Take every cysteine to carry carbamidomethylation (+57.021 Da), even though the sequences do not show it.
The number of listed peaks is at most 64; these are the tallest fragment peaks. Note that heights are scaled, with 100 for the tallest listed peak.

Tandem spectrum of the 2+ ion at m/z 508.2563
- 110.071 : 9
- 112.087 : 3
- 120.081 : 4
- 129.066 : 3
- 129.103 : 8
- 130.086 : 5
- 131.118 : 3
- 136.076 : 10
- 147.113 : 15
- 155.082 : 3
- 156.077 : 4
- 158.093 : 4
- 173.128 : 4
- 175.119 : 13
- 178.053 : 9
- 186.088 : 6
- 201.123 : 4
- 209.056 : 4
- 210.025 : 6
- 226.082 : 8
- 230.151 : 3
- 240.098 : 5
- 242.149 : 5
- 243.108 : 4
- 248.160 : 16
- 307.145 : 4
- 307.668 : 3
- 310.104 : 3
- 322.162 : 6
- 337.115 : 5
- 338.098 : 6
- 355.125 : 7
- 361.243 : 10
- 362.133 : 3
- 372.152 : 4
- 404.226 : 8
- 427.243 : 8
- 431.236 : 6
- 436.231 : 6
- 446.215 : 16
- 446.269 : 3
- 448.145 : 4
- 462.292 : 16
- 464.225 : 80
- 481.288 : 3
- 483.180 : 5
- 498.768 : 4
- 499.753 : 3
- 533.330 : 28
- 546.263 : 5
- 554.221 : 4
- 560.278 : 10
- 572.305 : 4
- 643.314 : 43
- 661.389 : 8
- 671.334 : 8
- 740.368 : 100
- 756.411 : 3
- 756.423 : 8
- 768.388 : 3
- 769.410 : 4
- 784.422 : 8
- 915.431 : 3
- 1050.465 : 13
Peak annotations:
mz,ion
147.11,y1
248.16,y2
361.24,y3
462.29,y4
533.33,y5
661.39,y6
226.08,b2
355.13,b3
483.18,b4
554.22,b5
129.10,y1-H2O
130.09,y1-NH3
230.15,y2-H2O
209.06,b2-NH3
337.12,b3-H2O
338.10,b3-NH3
372.15,int NEQ
Shortlist:
- [Gln->pyro-Glu]-QNEQATLTK 0.99
PTMs: cyclisation to pyroglutamate on the N-terminus | Molecular formula: C42H70N12O17 | Calculated monoisotopic mass: 1014.4982 Da | Intensity explained: 25% | Bond coverage: 7 of 8 | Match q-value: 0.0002 | Neutral mass: 1014.498 Da | Stretches of unproven order: Q1-N2

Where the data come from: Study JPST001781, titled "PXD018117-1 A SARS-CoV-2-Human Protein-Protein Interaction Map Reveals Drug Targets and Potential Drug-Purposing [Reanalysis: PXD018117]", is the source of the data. Proteins were subjected to digestion with trypsin. The measurements were made on Q Exactive Plus.